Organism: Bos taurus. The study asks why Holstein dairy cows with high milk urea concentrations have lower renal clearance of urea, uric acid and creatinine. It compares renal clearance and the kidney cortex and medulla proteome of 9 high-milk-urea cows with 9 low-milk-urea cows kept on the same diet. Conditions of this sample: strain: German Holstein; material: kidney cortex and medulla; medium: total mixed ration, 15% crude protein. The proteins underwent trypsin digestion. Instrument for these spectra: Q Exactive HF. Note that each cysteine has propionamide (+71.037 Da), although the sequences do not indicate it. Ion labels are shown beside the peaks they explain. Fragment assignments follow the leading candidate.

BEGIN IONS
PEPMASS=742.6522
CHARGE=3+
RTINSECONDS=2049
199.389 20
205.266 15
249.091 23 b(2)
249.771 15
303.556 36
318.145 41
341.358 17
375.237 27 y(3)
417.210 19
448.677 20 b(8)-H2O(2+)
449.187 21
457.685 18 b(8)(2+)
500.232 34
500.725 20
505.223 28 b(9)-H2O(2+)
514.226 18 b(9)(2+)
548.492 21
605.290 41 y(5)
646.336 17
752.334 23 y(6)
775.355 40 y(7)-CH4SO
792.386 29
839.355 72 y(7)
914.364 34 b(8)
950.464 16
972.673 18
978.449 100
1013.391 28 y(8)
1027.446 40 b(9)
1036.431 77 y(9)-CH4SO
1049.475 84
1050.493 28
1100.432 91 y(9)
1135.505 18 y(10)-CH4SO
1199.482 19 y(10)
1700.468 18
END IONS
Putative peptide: M[Oxidation]TVDEHGQLVSCSM[Oxidation]DDTVR - 0.99
Modifications: oxidation on M1 and oxidation on M14
Chemical formula: C87H144N26O36S3
Explained intensity: 52%
Backbone bonds with an ion: 9 of 18
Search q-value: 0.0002
Protein match: WD repeat-containing protein 1 (WDR1, Q2KJH4)
Taxon: Bos taurus